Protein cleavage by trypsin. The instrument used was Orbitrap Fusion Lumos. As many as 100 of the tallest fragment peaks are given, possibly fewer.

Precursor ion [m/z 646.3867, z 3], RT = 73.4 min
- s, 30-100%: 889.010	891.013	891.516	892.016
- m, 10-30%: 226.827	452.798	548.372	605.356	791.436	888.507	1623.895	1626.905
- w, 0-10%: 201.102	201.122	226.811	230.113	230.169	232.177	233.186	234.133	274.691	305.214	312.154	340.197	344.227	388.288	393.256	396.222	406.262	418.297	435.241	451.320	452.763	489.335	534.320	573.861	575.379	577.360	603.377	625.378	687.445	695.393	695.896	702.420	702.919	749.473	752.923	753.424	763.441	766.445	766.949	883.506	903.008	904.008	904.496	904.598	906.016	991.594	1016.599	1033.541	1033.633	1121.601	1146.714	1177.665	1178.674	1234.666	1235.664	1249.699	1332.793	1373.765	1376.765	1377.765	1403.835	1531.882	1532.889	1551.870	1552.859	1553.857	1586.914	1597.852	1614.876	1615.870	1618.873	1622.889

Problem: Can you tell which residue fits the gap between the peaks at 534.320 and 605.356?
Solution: Gap of 71.036 observed, consistent with residue mass 71.037 for alanine (A).

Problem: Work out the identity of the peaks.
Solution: y_1 451.320; y_2 548.372; y_2^2+ 274.691; y_5^2+ 452.798; y_6 1033.633; y_7 1146.714; y_7^2+ 573.861; y_8 1332.793; y_9 1403.835; y_9^2+ 702.420; y_10 1531.882; y_10^2+ 766.445; b_1 406.262; b_2 534.320; b_3 605.356; b_4 791.436; b_9^2+ 695.393; y_3-17 687.445; y_3-17^2+ 344.227; y_6-17 1016.599; a_3 577.360; a_4 763.441; intact tag 305.214; b_9^2+ isotope 695.896; y_9^2+ isotope 702.919; y_10^2+ isotope 766.949; y_10 isotope 1532.889

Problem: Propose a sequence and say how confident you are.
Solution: (+304.21)-TQAWLESLRPK(+304.21) [0.99]

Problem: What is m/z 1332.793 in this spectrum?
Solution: Peak m/z 1332.793 -> y_8: the last 8 residues (WLESLRPK), charge 1+.

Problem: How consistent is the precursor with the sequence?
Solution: The calculated m/z equals 646.3870; accordingly, the error equals -0.4 ppm.